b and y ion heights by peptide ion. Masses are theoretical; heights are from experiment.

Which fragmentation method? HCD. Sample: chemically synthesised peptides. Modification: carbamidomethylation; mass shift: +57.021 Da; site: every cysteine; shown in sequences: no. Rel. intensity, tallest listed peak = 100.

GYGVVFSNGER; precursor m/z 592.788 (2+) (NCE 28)
175.12	4	y1
221.09	16	b2
278.11	39	b3
361.18	3	y3
377.18	26	b4
404.70	4	y7^2
475.23	5	y4
476.25	7	b5
562.26	27	y5
709.33	78	y6
808.39	100	y7
907.46	6	y8
964.48	28	y9

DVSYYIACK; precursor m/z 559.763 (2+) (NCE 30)
147.11	9	y1
215.10	45	b2
302.13	14	b3
307.14	35	y2
327.67	2	y5^2
378.18	46	y3
409.20	2	y6^2
465.20	2	b4
491.26	31	y4
654.33	62	y5
817.39	23	y6
904.42	100	y7

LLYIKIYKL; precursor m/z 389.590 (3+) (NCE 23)
132.10	19	y1
227.18	19	b2
260.20	8	y2
390.24	13	b3
423.26	7	y3
470.80	100	y7^2
518.33	6	b8^2
527.34	95	y8^2
536.34	8	y4
664.44	31	y5
777.52	17	y6
940.59	7	y7

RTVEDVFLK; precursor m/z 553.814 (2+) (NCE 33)
147.11	49	y1
260.20	37	y2
301.15	3	b5^2
357.22	2	b3
407.27	10	y3
424.22	2	b7^2
486.27	5	b4
506.33	12	y4
601.29	77	b5
700.36	78	b6
750.40	4	y6
847.43	100	b7
960.51	34	b8

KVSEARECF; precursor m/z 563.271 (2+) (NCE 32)
166.09	1	y1
228.17	5	b2
326.12	2	y2
480.73	2	b8^2
611.26	2	y4
682.30	16	y5
811.34	7	y6
898.37	100	y7
997.44	39	y8

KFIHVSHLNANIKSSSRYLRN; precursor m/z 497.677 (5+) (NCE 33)
133.06	40	y1
263.66	11	b4^2
356.71	6	b6^2
402.25	5	y3
408.57	6	y10^3
425.24	8	b7^2
448.24	8	y7^2
470.26	13	y12^3
491.76	100	y8^2
508.27	16	y13^3
526.31	26	b4
538.80	18	b9^2
545.97	21	y14^3
555.80	90	y9^2
565.31	15	y4
574.32	19	b10^2
591.66	34	y15^3
612.35	39	y10^2
620.67	50	y16^3
631.34	23	b11^2
653.69	23	y17^3
669.37	29	y11^2
699.38	34	y18^3
704.89	40	y12^2
761.91	64	y13^2
818.45	39	y14^2
930.50	15	y16^2

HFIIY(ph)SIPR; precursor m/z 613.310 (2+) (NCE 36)
175.12	18	y1
272.17	34	y2
285.13	66	b2
385.26	3	y3
398.22	9	b3
472.29	10	y4
715.32	21	y5
828.40	46	y6
941.49	100	y7
1088.55	61	y8

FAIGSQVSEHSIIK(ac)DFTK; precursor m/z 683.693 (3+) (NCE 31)
147.11	11	y1
219.11	41	b2
248.16	8	y2
395.23	11	y3
510.26	9	y4
673.85	12	y11^2
680.36	13	y5
723.39	14	y12^2
787.41	6	y13^2
793.45	12	y6
830.93	22	y14^2
859.44	100	y15^2
906.53	6	y7
915.98	51	y16^2
951.50	15	y17^2
951.98	3	b17^2
993.56	19	y8
1130.62	15	y9
1259.66	3	y10
1346.70	18	y11
1445.76	7	y12

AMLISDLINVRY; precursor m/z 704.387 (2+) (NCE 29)
182.08	4	y1
203.08	56	b2
316.17	69	b3
338.18	8	y2
429.25	10	b4
437.25	5	y3
516.29	3	b5
546.81	1	y9^2
551.29	24	y4
603.35	3	y10^2
631.31	6	b6
664.38	23	y5
744.40	4	b7
777.46	17	y6
892.49	22	y7
979.52	100	y8
1092.60	40	y9
1205.69	16	y10

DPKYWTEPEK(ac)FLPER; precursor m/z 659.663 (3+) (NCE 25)
175.12	5	y1
201.11	2	y3^2
341.18	4	b3
401.21	39	y3
416.24	9	y6^2
460.71	1	b7^2
504.25	2	b4
514.30	20	y4
529.29	100	y8^2
658.81	12	b10^2
661.37	41	y5
690.32	6	b5
732.35	5	b11^2
788.89	5	b12^2
791.37	7	b6
831.47	15	y6
920.41	35	b7
960.51	6	y7
1057.57	24	y8
1146.51	2	b9
1316.62	2	b10

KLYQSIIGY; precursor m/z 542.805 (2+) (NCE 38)
182.08	100	y1
239.10	65	y2
242.19	4	b2
352.19	4	y3
533.31	3	b4
620.34	7	b5
733.42	9	b6
846.51	1	b7

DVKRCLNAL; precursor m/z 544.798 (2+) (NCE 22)
132.10	17	y1
203.14	14	y2
215.10	17	b2
317.18	7	y3
437.75	44	y7^2
443.73	27	b7^2
479.25	79	b8^2
487.28	100	y8^2
499.30	8	b4
659.33	5	b5
746.40	16	y6
772.41	18	b6
874.49	12	y7
886.46	9	b7

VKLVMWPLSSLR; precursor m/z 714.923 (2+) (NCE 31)
175.12	7	y1
228.17	42	b2
288.20	1	y2
341.25	39	b3
375.24	2	y3
429.75	2	y7^2
440.32	14	b4
462.27	4	y4
571.36	12	b5
575.35	4	y5
665.39	23	y11^2
672.40	98	y6
757.44	12	b6
858.48	76	y7
989.52	100	y8
1088.59	75	y9
1201.68	89	y10